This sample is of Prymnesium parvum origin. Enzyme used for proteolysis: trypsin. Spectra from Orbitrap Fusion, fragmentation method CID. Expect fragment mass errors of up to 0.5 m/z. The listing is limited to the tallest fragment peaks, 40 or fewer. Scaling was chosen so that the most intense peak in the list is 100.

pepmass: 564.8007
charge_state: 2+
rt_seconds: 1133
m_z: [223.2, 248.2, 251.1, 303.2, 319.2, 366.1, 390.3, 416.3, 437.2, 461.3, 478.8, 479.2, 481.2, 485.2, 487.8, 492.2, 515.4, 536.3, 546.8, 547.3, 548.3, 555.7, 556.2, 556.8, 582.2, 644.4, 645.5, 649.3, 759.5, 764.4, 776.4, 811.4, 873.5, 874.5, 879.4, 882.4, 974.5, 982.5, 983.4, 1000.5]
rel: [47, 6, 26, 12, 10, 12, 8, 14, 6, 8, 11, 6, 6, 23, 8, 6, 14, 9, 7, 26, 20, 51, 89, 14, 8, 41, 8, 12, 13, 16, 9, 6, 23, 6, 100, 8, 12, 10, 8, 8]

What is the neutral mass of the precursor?
It is 1127.587 Da, since (m/z − 1.00728) × 2 gives that value.

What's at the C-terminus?
That is lysine (K).

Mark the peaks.
303.2	y2 +RK
416.3	y3 +L
515.4	y4 +V
644.4	y5 +E
759.5	y6 +D
873.5	y7 +N
437.2	y7^2
974.5	y8 +T
487.8	y8^2
536.3	y9^2 +P
485.2	b5
982.5	b9
478.8	y8-18^2
556.2	prec-18^2
645.5	y5 13C
874.5	y7 13C

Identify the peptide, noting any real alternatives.
#1 GPTNDEVLRK | 99%